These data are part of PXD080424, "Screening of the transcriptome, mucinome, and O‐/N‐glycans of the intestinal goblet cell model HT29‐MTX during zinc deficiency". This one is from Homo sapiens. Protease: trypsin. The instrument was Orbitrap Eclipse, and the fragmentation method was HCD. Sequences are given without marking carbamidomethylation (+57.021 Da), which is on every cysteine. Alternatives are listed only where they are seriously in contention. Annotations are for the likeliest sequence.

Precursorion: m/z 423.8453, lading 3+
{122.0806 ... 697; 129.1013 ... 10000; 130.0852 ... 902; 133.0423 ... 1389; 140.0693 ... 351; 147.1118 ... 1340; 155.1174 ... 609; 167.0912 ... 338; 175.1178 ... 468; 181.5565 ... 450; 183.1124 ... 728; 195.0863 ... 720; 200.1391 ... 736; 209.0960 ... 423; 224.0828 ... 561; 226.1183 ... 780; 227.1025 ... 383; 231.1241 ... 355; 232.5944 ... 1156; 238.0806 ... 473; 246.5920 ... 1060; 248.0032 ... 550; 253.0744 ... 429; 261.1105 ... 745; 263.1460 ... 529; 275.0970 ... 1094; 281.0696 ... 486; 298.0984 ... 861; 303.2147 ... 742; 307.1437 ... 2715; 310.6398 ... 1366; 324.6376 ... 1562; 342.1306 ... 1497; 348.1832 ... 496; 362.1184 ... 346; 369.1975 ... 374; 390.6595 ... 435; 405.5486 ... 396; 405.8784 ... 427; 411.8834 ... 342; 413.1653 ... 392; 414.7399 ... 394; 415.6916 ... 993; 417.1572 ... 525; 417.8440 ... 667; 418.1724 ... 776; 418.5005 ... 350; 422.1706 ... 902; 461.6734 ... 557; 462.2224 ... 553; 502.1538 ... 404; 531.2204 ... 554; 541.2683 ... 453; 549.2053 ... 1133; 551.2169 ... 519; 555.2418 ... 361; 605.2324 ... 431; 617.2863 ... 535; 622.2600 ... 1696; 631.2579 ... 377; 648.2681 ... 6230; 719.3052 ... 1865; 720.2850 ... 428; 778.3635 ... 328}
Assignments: 129.1013: y1-H2O, 130.0852: y1-NH3, 133.0423: a1, 147.1118: y1, 246.5920: b4 2+, 298.0984: b2, 324.6376: b6 2+, 348.1832: y3, 417.8440: parent-H2O 3+, 418.1724: parent-NH3 3+, 461.6734: b8 2+, 462.2224: y4, 549.2053: b5, 555.2418: y10 2+, 605.2324: y5-NH3, 622.2600: y5, 648.2681: b6, 778.3635: y7
Peptide call: CHGHGVCNSNK - 0.99
Theoretical neutral mass: 1268.5139 Da | Intensity explained: 50% | From protein: Disintegrin and metalloproteinase domain-containing protein 9 (ADAM9, Q13443) | Location: 650-660 | Organism: Homo sapiens | Neutral mass: 1268.514 Da | Residues whose order the peaks leave open: G3-H4, S9-N10